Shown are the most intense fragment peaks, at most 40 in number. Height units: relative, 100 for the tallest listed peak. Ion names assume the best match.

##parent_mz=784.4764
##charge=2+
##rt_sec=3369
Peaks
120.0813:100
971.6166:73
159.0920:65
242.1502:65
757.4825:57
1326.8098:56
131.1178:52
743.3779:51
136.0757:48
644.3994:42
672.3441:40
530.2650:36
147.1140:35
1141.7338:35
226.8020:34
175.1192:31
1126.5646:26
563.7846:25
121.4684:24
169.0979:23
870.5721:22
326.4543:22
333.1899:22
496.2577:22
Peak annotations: y1 +K at 147.1140, y6 at 644.3994, y7 +L at 757.4825, y8 +I at 870.5721, y9 +T at 971.6166, y11 +GI at 1141.7338, y13 +GQ at 1326.8098, b2 +LQ at 242.1502
Peptide candidates:
  LQGQGITILGDLVLK (50%)
  IQGQGITILGDLVLK (50%)

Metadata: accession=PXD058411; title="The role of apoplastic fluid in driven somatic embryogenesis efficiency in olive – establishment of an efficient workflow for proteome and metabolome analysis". The sample was obtained from Olea europaea subsp. europaea. The sample: strain: cultivar Galega vulgar, embryogenic line; material: conditioned culture medium (secretome). The protease here was trypsin. Instrument for these spectra: Orbitrap Exploris 240.